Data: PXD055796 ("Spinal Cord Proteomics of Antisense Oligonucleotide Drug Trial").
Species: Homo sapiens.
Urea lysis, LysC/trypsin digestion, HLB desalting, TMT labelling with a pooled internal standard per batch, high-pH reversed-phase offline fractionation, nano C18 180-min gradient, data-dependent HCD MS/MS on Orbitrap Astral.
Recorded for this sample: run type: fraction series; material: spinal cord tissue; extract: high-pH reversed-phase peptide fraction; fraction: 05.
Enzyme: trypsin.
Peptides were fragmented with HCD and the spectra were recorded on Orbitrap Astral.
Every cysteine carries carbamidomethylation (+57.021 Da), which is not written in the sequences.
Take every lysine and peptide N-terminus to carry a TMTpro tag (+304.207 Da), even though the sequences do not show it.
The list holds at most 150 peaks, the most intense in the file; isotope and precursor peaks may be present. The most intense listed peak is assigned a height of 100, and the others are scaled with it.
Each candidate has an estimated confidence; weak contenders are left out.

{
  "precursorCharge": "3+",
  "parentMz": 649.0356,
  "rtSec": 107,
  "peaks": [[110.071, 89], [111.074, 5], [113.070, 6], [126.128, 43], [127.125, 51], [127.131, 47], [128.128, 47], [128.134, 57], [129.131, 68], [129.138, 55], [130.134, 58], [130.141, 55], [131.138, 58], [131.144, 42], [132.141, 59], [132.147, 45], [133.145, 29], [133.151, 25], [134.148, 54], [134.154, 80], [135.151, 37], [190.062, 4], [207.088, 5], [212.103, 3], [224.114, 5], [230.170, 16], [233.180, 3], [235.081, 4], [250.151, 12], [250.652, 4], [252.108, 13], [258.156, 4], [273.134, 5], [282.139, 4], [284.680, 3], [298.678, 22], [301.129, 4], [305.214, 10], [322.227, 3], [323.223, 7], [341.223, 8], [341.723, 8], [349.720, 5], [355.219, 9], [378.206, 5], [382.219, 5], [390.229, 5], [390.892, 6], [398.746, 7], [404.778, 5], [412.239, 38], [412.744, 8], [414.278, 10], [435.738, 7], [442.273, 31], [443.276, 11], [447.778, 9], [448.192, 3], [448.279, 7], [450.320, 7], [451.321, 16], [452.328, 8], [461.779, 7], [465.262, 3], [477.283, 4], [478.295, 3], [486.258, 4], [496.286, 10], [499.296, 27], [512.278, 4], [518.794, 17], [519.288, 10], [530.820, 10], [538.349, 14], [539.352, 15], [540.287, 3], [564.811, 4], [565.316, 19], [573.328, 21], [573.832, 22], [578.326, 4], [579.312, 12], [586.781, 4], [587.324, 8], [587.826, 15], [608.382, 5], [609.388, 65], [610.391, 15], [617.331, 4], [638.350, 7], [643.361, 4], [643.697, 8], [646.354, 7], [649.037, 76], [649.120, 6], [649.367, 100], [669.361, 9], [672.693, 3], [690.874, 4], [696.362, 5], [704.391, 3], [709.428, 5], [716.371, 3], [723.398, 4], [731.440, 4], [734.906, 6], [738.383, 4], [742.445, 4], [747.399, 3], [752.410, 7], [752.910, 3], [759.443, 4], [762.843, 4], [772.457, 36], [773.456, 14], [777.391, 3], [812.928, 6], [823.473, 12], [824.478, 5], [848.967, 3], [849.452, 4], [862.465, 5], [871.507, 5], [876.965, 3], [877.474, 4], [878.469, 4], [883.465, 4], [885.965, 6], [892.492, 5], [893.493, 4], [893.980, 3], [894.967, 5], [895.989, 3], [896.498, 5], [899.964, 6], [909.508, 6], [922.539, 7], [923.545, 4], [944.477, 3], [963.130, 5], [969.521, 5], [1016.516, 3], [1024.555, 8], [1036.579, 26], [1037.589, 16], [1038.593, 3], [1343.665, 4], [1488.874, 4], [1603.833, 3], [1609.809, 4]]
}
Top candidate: HGPINVNHYASK, probability 99%
Modified residues: only the fixed ones
Theoretical neutral mass: 1944.0827 Da
Intensity explained: 77%
Bond coverage: 11 of 11
Source protein: Ninjurin-1 (NINJ1, Q92982)
Position in protein: 33-44
Precursor neutral mass: 1944.085 Da
Order not shown by the fragments: none
Explained peaks: 110.071 imm. H | 111.074 imm. H isotope | 126.128 reporter | 127.125 reporter | 127.131 reporter | 128.128 reporter | 128.134 reporter | 129.131 reporter | 129.138 reporter | 130.134 reporter | 130.141 reporter | 131.138 reporter | 131.144 reporter | 132.141 reporter | 132.147 reporter | 133.145 reporter | 133.151 reporter | 134.148 reporter | 134.154 reporter | 135.151 reporter | 224.114 internal NH-CO | 250.151 b2++ | 250.652 b2++ isotope | 252.108 internal NH | 273.134 internal HY-CO | 298.678 b3++ | 301.129 internal HY | 305.214 intact tag | 355.219 b4++ | 412.239 b5++ | 412.744 b5++ isotope | 414.278 a1 | 442.273 b1 | 443.276 b1 isotope | 451.321 y1 | 452.328 y1 isotope | 461.779 b6++ | 499.296 b2 | 512.278 y6++ | 518.794 b7++ | 538.349 y2 | 578.326 b3-H2O | 587.324 b8++ | 609.388 y3 | 610.391 y3 isotope | 643.361 prec-NH3+++ | 643.697 prec-NH3+++ isotope | 649.037 prec+++ | 649.367 prec+++ isotope | 709.428 b4 | 752.410 y11++ | 752.910 y11++ isotope | 772.457 y4 | 773.456 y4 isotope | 823.473 b5 | 824.478 b5 isotope | 892.492 y5-NH3 | 893.493 y5-NH3 isotope | 909.508 y5 | 922.539 b6 | 923.545 b6 isotope | 1036.579 b7 | 1037.589 b7 isotope | 1038.593 b7 2nd isotope